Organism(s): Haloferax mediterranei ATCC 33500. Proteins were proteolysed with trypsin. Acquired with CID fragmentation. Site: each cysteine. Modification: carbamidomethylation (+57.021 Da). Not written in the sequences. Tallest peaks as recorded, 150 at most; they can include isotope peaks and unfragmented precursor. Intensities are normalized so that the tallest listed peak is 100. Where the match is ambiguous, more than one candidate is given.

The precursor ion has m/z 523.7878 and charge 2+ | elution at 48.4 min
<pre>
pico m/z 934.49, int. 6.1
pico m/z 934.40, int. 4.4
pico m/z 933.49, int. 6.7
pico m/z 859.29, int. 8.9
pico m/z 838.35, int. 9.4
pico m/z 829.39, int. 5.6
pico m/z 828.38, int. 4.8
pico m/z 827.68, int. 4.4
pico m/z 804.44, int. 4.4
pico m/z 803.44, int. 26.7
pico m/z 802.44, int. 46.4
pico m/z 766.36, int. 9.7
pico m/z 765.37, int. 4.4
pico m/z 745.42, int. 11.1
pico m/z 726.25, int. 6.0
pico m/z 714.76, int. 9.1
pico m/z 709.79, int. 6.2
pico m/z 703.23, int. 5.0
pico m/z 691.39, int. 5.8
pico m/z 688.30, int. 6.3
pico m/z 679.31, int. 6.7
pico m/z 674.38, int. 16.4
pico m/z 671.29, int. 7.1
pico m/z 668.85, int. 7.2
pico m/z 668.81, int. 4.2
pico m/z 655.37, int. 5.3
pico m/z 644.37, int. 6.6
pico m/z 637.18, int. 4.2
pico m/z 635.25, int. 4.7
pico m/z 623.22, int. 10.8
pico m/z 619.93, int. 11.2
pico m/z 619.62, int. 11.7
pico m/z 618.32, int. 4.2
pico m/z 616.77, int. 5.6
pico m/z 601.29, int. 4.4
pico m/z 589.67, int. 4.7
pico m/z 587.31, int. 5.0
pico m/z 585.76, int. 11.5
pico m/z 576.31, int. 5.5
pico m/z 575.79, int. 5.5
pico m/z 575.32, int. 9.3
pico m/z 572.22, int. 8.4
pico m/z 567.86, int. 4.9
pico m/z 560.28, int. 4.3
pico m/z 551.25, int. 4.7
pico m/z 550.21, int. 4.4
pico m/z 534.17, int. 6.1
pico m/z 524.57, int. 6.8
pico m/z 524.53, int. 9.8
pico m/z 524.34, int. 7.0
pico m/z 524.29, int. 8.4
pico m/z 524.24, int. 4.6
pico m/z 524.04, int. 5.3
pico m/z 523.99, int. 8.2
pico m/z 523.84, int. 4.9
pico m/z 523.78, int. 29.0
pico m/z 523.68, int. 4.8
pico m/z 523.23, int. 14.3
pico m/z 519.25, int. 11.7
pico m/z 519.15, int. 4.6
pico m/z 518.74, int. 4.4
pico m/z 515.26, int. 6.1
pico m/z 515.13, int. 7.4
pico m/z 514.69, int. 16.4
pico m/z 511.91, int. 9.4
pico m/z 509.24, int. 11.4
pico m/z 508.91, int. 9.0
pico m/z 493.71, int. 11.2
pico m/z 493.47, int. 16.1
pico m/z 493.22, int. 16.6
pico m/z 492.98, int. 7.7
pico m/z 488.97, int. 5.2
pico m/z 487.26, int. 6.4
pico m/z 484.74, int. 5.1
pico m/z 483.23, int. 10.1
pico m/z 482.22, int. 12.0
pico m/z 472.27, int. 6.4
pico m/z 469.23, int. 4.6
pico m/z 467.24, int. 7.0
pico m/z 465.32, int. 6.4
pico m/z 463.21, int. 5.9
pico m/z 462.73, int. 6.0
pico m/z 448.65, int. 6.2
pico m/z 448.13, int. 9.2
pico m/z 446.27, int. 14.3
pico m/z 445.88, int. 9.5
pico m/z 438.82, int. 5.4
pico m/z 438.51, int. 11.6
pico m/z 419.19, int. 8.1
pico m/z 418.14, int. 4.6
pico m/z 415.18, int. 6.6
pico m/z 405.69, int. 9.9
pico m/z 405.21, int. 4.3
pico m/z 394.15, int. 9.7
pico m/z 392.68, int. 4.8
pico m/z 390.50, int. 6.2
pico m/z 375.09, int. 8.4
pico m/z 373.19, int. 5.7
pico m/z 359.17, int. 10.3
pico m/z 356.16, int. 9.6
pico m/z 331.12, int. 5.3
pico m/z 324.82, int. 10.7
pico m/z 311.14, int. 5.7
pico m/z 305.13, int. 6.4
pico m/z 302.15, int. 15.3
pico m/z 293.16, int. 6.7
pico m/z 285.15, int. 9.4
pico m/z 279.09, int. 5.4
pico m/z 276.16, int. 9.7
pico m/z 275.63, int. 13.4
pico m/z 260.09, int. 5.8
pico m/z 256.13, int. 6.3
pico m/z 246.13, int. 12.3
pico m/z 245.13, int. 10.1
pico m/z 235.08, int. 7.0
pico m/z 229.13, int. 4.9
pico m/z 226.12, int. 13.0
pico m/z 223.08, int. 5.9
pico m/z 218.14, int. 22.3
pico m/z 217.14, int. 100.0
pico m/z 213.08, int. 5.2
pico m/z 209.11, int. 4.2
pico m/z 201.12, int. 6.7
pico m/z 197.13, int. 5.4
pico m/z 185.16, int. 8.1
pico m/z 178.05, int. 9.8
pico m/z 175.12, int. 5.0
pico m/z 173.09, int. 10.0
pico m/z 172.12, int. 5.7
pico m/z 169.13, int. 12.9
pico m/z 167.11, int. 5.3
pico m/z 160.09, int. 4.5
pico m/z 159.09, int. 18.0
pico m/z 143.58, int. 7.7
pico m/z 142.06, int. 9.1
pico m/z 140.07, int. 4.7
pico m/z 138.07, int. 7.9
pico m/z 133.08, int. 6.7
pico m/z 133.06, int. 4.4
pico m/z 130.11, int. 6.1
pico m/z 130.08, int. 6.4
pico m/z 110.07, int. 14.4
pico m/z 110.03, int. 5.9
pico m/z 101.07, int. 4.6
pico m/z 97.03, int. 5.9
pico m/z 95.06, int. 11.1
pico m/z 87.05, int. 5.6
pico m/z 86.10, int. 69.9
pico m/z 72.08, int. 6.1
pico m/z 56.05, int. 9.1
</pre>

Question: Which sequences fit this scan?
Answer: IMGAVEGLTR (firm, 99%)

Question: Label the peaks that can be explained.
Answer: 72.08 is immonium V, 86.10 is immonium L/I, 175.12 is y1, 217.14 is a2, 245.13 is b2, 276.16 is y2, 302.15 is b3, 373.19 is b4, 446.27 is y4, 467.24 is y9²⁺, 472.27 is b5, 515.26 is precursor-NH3²⁺, 575.32 is y5, 601.29 is b6, 674.38 is y6, 745.42 is y7, 802.44 is y8, 803.44 is y8 M+1, 804.44 is y8 M+2, 933.49 is y9, 934.49 is y9 M+1